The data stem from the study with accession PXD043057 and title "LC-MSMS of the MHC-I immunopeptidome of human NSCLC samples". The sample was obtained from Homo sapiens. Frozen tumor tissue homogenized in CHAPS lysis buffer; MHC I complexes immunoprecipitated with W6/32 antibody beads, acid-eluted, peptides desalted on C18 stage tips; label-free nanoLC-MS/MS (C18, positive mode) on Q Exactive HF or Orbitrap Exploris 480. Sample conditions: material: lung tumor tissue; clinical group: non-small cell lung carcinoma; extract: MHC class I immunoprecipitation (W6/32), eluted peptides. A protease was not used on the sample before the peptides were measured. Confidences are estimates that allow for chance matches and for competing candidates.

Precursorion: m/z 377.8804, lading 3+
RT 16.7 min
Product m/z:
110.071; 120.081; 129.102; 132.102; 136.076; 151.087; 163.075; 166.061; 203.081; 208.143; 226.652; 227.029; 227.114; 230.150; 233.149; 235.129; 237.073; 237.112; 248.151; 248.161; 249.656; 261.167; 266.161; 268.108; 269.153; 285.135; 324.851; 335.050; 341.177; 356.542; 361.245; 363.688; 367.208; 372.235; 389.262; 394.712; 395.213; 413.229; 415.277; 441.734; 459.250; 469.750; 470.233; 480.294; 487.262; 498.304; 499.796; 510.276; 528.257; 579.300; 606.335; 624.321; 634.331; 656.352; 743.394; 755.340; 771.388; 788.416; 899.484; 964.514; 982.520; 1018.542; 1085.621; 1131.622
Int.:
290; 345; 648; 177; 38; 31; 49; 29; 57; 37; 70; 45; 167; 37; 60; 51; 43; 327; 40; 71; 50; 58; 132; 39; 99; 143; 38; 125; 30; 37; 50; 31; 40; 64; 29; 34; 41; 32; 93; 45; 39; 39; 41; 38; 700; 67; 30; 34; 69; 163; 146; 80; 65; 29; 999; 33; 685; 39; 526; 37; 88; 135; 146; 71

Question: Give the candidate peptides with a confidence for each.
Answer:
1. SRKDFHKTL: 0.99

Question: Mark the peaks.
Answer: 132.10 [y1] | 233.15 [y2] | 361.25 [y3] | 498.30 [y4] | 249.66 [y4^2+] | 372.24 [b3] | 487.26 [b4] | 634.33 [b5] | 771.39 [b6] | 899.48 [b7] | 480.29 [y4-H2O] | 227.11 [b2-NH3] | 470.23 [b4-NH3] | 235.13 [b4-H2O^2+] | 441.73 [b7-NH3^2+] | 982.52 [b8-H2O] | 606.34 [a5] | 743.39 [a6] | 1131.62 [precursor] | 230.15 [internal KT] | 266.16 [internal HK] | 285.14 [internal FH] | 367.21 [internal HKT] | 413.23 [internal FHK] | 528.26 [internal KDFH] | 110.07 [immonium H] | 120.08 [immonium F]

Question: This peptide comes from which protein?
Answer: Dedicator of cytokinesis protein 8 (DOCK8, Q8NF50), residues 150 to 158.